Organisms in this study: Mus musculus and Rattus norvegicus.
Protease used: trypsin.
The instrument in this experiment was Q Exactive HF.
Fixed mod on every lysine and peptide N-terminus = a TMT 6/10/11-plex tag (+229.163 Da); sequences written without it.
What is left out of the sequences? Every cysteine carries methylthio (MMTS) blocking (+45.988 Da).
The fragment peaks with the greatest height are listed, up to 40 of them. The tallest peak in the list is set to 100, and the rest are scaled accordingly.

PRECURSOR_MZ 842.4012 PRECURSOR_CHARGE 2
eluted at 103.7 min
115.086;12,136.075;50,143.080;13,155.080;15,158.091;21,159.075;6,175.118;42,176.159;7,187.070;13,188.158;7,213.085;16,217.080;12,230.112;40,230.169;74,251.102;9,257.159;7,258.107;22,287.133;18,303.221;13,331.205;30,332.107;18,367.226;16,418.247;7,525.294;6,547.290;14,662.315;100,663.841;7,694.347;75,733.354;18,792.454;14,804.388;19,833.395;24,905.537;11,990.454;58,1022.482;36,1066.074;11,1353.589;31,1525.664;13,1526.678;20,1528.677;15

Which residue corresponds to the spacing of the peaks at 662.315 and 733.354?
Subtraction gives 71.039, which matches the residue mass of alanine (A) (71.037).

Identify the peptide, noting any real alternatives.
TSEDAAADYAEGVR
Assignment confidence: confident

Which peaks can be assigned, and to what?
ion	m/z
y1 +R	175.118
y3 +GV	331.205
y6 +YAE	694.347
y10	1022.482
b2 +TS	418.247
b3 +E	547.290
b4 +D	662.315
b5 +A	733.354
b6 +A	804.388
b8 +AD	990.454
b11 +YAE	1353.589
y1-NH3	158.091
y2-NH3	257.159
a1	303.221
p-H2O²⁺	833.395
internal-AA-CO	115.086
internal-AA	143.080
internal-DA-CO	159.075
internal-DA	187.070
internal-SE	217.080
internal-DAA	258.107
internal-SED	332.107
Y immonium	136.075
tag ion	230.169

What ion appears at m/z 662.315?
The identity of the m/z 662.315 peak is b4: the first 4 residues (TSED), charge 1+.